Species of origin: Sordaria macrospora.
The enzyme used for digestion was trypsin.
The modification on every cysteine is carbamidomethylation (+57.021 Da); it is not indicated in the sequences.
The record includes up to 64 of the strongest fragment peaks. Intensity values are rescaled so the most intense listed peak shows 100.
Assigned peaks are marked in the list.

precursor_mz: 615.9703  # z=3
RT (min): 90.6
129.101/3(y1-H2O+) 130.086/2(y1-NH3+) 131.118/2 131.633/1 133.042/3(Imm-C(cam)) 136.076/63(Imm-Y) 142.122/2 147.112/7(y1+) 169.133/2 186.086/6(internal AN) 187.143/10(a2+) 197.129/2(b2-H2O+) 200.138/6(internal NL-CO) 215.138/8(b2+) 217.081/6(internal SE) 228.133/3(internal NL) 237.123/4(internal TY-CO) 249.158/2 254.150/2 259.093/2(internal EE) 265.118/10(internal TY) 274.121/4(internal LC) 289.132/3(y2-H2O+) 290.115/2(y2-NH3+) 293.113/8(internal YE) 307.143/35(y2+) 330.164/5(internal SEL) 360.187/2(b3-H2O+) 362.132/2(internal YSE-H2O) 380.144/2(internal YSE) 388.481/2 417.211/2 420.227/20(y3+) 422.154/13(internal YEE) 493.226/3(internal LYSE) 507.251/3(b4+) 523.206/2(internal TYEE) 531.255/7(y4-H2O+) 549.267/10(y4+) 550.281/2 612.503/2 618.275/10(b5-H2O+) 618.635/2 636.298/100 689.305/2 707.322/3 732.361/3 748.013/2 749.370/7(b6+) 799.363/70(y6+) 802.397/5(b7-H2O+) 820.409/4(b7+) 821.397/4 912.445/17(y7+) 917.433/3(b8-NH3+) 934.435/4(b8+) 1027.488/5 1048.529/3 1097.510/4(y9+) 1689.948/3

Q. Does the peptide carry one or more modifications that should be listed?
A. No, none.

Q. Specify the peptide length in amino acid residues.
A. It contains 15 residues.

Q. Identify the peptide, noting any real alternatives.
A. LTYEELANLYSELCK [99%]

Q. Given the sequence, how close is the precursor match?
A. Theory gives m/z 615.9695; the error is then +1.3 ppm.